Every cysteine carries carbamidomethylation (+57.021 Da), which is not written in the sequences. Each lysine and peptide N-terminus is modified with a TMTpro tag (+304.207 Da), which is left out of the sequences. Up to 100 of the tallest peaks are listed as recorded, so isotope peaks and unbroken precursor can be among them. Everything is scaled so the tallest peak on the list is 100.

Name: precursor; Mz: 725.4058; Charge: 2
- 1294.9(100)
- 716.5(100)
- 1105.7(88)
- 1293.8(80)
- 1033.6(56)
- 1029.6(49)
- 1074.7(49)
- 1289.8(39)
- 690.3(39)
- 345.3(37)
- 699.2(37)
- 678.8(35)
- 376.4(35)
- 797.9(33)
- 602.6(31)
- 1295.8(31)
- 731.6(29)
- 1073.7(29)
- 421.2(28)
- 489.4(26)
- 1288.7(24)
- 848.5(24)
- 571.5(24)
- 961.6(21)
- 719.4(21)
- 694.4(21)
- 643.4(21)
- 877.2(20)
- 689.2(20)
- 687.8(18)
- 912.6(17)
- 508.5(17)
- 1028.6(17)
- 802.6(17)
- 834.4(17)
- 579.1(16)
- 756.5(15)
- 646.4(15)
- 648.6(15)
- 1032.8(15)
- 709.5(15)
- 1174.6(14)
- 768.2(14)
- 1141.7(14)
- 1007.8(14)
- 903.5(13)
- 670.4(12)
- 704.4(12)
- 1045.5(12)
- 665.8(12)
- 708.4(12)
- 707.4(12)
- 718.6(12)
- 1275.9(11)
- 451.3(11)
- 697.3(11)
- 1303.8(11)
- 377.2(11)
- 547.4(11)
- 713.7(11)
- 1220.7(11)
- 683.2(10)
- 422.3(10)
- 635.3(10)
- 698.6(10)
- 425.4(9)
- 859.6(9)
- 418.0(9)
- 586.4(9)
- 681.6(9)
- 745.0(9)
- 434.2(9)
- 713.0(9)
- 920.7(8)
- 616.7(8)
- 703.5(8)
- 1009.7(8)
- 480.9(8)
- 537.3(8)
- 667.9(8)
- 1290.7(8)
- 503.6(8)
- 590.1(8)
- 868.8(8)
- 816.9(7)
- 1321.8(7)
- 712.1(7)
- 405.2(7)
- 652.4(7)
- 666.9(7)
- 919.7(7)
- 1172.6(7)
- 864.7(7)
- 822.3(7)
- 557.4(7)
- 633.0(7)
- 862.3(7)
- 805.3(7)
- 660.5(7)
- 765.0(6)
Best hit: ALIEAGMDVAR
Match confidence: 0.99
Molecular formula: C56[13C]7H109N15[15N]2O19S
Calculated monoisotopic mass: 1448.7982 Da
Mass error: -0.8 ppm
Explained intensity: 27%
Bonds covered: 8 of 10
Order not fixed by the main ion series: M7-D8, V9-A10
Fragment assignments:
716.5 → prec-H2O++
1105.7 → b8
1074.7 → y10
345.3 → y3
376.4 → b1
602.6 → b3
731.6 → b4
489.4 → b2
848.5 → y8
961.6 → y9
719.4 → y7
802.6 → b5
1275.9 → b10
377.2 → b1 13C
859.6 → b6
703.5 → a4

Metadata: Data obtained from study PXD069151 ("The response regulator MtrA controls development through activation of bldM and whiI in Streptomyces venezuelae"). The sample was obtained from Streptomyces venezuelae. Recorded for this sample: strain: NRRL B-65442; material: mycelium from agar colonies; time: 5 days; mixed channels: wild type and mtrA deletion, each on MYM agar and R2YE agar; genome: NZ_CP018074.1. The sample was digested using trypsin. The measurements used Orbitrap Eclipse as the mass spectrometer and CID for fragmentation. Fragment masses are of low resolution, good to about 0.5 m/z.